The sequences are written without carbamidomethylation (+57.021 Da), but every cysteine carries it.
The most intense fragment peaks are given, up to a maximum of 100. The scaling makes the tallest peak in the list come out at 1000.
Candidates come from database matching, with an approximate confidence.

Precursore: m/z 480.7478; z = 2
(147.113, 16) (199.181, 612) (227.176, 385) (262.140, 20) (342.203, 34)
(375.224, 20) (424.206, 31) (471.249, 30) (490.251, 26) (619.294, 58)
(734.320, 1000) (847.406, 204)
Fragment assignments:
y1 +K	147.113
y2 +D	262.140
y3 +L	375.224
y4 +D	490.251
y5 +E	619.294
y6 +D	734.320
y7 +L	847.406
y7(2+)	424.206
b2 +LL	227.176
b3 +D	342.203
b4 +E	471.249
a2	199.181
Sequences that fit:
  LLDEDLDK 0.99
Modified residues: none
Calculated monoisotopic mass: 959.4811 Da
Matched intensity: 100%
Bonds covered: 7 of 7
Measured neutral mass: 959.481 Da
Order not fixed by the main ion series: none

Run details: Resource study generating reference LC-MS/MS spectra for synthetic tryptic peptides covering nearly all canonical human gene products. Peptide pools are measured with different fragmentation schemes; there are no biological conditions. Sample conditions: run type: standard. Method used for fragmentation: HCD. These are synthetic peptides, not a digest.